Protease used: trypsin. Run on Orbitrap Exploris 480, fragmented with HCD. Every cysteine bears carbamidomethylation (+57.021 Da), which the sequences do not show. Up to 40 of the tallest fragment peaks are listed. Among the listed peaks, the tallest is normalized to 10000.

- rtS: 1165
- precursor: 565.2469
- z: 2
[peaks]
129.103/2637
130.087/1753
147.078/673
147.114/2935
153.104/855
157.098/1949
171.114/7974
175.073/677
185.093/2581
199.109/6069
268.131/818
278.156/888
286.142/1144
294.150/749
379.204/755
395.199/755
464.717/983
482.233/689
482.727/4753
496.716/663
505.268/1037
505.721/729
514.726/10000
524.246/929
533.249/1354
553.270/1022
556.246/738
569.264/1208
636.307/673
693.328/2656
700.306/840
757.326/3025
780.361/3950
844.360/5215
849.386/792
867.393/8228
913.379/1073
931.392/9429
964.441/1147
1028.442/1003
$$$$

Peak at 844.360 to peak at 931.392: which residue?
The two peaks differ by 87.032; this matches serine (S), residue mass 87.032.

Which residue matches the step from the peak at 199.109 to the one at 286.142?
The step is 87.033; serine (S) has residue mass 87.032 and matches it.

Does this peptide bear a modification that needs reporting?
The answer is yes: oxidation on M10.

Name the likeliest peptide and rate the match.
TPSSGMSSTM(ox)K
Match confidence: 95%

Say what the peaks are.
129.103: y1-H2O
130.087: y1-NH3
147.078: internal SS-CO
147.114: y1
157.098: internal PS-CO
171.114: a2
175.073: internal SS
185.093: internal PS
199.109: b2
268.131: b3-H2O
286.142: b3
294.150: y2
395.199: y3
482.233: y4
482.727: y10-CH4SO(2+)
505.268: y5-CH4SO
505.721: y10-H2O(2+)
514.726: y10(2+)
533.249: prec-CH4SO(2+)
556.246: prec-H2O(2+)
569.264: y5
636.307: y6-CH4SO
693.328: y7-CH4SO
700.306: y6
757.326: y7
780.361: y8-CH4SO
844.360: y8
867.393: y9-CH4SO
913.379: y9-H2O
931.392: y9
964.441: y10-CH4SO
1028.442: y10

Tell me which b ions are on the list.
b2 and b3.

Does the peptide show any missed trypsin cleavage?
No, none.

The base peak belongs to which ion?
The peak at m/z 514.726 is assigned to y10(2+), which represents the last 10 residues (PSSGMSSTMK), charge 2+.